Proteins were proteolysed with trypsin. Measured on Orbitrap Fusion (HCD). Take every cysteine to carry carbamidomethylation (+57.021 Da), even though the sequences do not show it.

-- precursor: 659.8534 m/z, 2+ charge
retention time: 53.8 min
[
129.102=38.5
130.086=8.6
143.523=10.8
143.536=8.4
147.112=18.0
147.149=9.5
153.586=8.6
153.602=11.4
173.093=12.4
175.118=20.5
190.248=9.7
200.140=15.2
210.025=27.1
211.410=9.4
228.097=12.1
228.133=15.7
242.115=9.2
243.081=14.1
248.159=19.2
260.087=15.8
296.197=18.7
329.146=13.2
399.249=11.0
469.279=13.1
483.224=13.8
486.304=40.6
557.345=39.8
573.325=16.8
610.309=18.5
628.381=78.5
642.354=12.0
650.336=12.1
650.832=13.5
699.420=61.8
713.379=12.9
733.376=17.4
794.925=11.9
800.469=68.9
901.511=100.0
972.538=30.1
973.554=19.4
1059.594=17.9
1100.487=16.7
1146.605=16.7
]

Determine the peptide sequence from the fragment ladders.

Charge 2+ and m/z 659.8534 put the neutral mass of the precursor at 1317.692 Da.

Series: y; read from: C-terminus; start: water plus a proton (19.018):
y1 175.118: +156.100 = R
y(n) 486.304: +311.186 = residues left unassigned
y(n) 557.345: +71.041 = A
y(n) 628.381: +71.036 = A
y(n) 699.420: +71.039 = A
y(n) 800.469: +101.049 = T
y(n) 901.511: +101.042 = T
y(n) 972.538: +71.027 = A
y(n) 1146.605: +174.067 = possibly S + S
Last y ion to MH+: 172.09 = perhaps A + T (order unknown)

So far the sequence reads <gap 172.09><gap 174.067>ATTAAA<gap 311.186>R, with masses in place of the unread parts.

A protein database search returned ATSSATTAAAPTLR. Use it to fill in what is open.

AT accounts for the 172.09 gap (calc. 172.085).
SS accounts for the 174.067 gap (calc. 174.064).
PTL accounts for the 311.186 gap (calc. 311.185).
The peptide's calculated mass is 1317.689 Da.

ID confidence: almost certain
Peak labels: 901.511 y9+ | 628.381 y6+ | 800.469 y8+ | 699.420 y7+ | 486.304 y4+ | 557.345 y5+ | 972.538 y10+ | 175.118 y1+ | 1059.594 y11+ | 1146.605 y12+ | 329.146 b4-H2O+ | 469.279 y4-NH3+ | 173.093 b2+ | 242.115 b3-H2O+